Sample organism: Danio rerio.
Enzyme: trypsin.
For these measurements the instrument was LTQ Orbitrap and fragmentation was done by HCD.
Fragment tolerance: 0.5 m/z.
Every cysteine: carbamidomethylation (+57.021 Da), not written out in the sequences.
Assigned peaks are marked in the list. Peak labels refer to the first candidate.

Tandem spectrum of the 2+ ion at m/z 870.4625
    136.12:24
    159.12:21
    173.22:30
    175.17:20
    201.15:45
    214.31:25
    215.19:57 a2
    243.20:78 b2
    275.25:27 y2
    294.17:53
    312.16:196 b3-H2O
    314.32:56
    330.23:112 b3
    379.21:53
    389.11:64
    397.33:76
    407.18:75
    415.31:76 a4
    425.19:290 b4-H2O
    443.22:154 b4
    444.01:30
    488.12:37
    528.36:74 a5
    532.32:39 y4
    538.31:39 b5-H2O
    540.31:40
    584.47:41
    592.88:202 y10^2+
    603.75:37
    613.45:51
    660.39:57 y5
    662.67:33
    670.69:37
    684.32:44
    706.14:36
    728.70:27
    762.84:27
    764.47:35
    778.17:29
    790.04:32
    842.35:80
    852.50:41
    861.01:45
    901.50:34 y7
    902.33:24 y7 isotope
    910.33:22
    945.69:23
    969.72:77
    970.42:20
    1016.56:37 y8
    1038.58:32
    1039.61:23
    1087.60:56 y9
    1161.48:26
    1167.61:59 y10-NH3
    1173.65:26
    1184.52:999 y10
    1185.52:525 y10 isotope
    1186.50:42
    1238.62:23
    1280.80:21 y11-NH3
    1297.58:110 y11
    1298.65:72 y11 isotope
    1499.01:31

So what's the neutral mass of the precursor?
Taking the proton mass 1.00728 off the m/z and then multiplying by 2 gives 1738.910 Da.

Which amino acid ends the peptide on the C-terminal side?
K = lysine.

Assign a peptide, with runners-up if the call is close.
ELSIIPADQLQQEQK
Est. probability: 0.99

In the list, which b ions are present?
b2, b3 and b4.

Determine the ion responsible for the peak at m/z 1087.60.
m/z 1087.60 corresponds to y9, i.e. the last 9 residues (ADQLQQEQK), charge 1+.

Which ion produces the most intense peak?
m/z 1184.52 is labelled y10, which refers to the last 10 residues (PADQLQQEQK), charge 1+.